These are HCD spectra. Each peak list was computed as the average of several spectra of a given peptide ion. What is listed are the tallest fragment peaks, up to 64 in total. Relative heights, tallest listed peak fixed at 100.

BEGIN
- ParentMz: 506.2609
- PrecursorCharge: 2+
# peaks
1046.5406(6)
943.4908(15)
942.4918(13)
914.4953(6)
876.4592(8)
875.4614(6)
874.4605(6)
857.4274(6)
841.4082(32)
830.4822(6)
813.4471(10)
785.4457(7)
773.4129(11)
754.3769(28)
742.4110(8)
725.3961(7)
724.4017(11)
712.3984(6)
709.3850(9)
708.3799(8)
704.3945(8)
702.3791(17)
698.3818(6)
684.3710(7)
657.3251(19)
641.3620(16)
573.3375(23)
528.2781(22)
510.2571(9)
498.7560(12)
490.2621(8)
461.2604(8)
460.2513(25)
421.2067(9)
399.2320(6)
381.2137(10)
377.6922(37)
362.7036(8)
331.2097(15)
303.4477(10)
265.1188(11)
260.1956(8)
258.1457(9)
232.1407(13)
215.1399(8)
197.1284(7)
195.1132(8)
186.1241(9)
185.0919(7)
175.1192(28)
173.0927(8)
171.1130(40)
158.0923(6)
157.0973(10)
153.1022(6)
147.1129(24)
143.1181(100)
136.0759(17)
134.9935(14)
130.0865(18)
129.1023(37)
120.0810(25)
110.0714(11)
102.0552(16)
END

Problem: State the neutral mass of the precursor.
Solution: It is 1010.507 Da, since (m/z − 1.00728) × 2 gives that value.

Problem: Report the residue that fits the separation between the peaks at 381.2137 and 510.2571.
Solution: The two peaks differ by 129.0434; this matches glutamate (E), residue mass 129.0426.

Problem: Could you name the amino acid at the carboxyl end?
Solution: It is lysine (K).

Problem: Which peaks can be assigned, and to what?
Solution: y1+ +K 147.1129, y3+ +YA 381.2137, y4+ +E 510.2571, y5+ +F 657.3251, y6+ +P 754.3769, y6++ 377.6922, y7+ +S 841.4082, y7++ 421.2067, b2+ +GI 171.1130, b3+ +S 258.1457, y1-H2O+ 129.1023, y1-NH3+ 130.0865, b2-H2O+ 153.1022, a2+ 143.1181, int(SP-CO) 157.0973, int(SP) 185.0919, imm E 102.0552, imm F 120.0810, imm Y 136.0759

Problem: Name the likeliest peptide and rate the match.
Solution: GISPFEYAK - 99%

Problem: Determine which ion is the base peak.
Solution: The ion a2+ gives the peak at m/z 143.1181; it corresponds to the first 2 residues (GI), charge 1+, minus CO.

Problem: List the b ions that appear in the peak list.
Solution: b2 and b3.

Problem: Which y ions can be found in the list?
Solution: y1, y3, y4, y5, y6 and y7.